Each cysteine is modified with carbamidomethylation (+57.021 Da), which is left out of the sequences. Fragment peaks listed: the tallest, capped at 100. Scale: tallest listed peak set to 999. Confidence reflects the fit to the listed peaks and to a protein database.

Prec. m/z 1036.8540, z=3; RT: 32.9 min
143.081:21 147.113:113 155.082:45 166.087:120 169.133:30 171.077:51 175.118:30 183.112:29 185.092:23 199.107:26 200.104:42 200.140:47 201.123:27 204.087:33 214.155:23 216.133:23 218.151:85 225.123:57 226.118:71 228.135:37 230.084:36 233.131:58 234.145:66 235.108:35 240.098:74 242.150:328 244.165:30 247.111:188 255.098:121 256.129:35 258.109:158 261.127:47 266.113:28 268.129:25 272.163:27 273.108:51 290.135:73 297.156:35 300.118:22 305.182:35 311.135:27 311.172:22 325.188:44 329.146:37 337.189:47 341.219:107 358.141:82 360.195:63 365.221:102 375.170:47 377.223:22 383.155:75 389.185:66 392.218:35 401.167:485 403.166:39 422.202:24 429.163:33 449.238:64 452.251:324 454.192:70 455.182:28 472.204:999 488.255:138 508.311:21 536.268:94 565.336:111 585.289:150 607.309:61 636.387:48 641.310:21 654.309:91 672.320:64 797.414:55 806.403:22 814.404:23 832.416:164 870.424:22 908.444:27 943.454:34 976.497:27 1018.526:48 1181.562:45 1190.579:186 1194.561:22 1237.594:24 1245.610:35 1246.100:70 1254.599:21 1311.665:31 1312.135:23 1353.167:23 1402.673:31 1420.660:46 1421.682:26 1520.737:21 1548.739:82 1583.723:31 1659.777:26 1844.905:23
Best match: IQVM(ox)IQPSEDIVRPENGPEQPQASGSASK (confidence 99%)
Mods: oxidation on M4
Formula: C130H214N38O48S
Cleavages seen: 16 of 28
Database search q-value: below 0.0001
Source protein: Transporter (SLC6A1, A0ABI7WQR7)
Taxon: Felis catus
Precursor neutral mass: 3107.540 Da
Residues whose order the peaks leave open: I1-Q2, P7-D10, I11-V12, P14-Q20, P21-Q22
Peak identities:
| m/z | ion |
|---|---|
| 147.113 | y1 |
| 234.145 | y2 |
| 305.182 | y3 |
| 392.218 | y4 |
| 449.238 | y5 |
| 225.123 | y5^2 |
| 536.268 | y6 |
| 607.309 | y7 |
| 832.416 | y9 |
| 1583.723 | y16 |
| 870.424 | y17^2 |
| 976.497 | y19^2 |
| 1190.579 | y23^2 |
| 1254.599 | y24^2 |
| 242.150 | b2 |
| 341.219 | b3 |
| 488.255 | b4 |
| 1402.673 | b26^2 |
| 216.133 | y2-H2O |
| 814.404 | y9-H2O |
| 943.454 | y10-NH3 |
| 1181.562 | y23-H2O^2 |
| 1245.610 | y24-H2O^2 |
| 1246.100 | y24-NH3^2 |
| 214.155 | a2 |
| 297.156 | int PQA |
| 360.195 | int VM(ox)I |
| 375.170 | int QVM(ox) |
| 389.185 | int M(ox)IQ |
| 429.163 | int PSED |

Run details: The biological material was derived from Felis catus. The protease here was trypsin. Acquisition: HCD on Q Exactive HF.